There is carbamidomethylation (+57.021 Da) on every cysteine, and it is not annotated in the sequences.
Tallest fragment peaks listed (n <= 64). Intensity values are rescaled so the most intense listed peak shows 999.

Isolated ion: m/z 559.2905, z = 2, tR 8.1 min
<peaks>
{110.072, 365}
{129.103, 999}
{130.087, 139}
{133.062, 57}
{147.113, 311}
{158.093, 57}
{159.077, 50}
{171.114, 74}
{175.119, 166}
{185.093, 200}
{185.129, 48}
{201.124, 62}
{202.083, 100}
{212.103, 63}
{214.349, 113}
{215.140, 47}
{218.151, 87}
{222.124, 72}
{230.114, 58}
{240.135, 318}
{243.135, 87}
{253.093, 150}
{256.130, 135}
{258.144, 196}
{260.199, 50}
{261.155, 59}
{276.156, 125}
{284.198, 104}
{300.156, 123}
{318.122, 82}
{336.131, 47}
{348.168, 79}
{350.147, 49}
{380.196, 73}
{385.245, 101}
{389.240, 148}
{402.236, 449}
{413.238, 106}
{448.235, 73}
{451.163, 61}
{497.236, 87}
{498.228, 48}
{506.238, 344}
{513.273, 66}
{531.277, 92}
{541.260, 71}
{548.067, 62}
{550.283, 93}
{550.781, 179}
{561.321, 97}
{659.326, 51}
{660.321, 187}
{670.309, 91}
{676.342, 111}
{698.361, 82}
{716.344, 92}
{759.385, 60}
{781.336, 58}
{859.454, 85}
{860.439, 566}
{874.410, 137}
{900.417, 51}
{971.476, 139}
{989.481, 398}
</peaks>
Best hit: KESIEEPSAK
Match confidence: 99%
Chemical formula: C47H80N12O19
Calculated mass: 1116.5663 Da
Error: +0.2 ppm
Explained intensity: 50%
Cleavages seen: 7 of 9
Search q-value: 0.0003
Protein: Activating signal cointegrator 1 complex subunit 3 (snrnp200, B0S754)
Peptide ends: one end was not made by the enzyme
Fragment annotation: 129.103 y1-H2O; 860.439 y8; 402.236 y4; 989.481 y9; 240.135 b2-H2O; 147.113 y1; 258.144 b2; 660.321 y6; 550.781 precursor-NH3^2; 130.087 y1-NH3; 971.476 b9; 256.130 internal PSA; 550.283 precursor-H2O^2; 531.277 y5; 716.344 b6; 218.151 y2; 513.273 y5-H2O; 201.124 y2-NH3

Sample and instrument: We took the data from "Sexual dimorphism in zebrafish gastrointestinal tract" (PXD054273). The sample comes from Danio rerio. The sample: material: gastrointestinal tract. Proteolysis was carried out with trypsin. Fragmentation was carried out by HCD, with Q Exactive HF as the instrument.